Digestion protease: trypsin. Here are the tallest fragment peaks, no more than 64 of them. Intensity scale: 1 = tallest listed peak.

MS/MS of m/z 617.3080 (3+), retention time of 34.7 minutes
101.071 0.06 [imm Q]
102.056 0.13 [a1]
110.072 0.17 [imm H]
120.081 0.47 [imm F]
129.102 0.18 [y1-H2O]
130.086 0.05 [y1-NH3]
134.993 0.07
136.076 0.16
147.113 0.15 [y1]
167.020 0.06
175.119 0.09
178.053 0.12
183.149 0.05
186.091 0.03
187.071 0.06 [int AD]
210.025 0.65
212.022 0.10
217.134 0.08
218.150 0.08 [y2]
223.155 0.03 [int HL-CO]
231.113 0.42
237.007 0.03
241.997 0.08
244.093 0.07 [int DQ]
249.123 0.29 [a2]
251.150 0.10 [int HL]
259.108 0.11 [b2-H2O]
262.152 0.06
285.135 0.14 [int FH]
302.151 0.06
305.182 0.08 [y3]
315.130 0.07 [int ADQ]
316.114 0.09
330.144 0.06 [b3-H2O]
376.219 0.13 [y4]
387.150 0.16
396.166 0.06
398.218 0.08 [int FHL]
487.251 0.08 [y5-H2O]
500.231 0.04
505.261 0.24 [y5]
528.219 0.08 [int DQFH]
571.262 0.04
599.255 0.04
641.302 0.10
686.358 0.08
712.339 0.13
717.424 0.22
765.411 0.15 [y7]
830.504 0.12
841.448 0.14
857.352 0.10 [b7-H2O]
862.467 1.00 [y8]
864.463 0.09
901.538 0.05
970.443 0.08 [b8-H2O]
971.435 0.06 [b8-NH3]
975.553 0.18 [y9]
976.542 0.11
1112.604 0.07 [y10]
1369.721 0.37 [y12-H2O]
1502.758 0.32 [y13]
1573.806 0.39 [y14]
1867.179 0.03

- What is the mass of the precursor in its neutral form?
  Subtract 1.00728 from the m/z and multiply the result by 3: 1848.902 Da.

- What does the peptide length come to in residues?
  The peptide has 16 residues.

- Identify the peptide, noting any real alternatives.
  EFADQFHLPFIEASAK (prob. 99%)

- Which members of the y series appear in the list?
  y1, y2, y3, y4, y5, y7, y8, y9, y10, y13 and y14.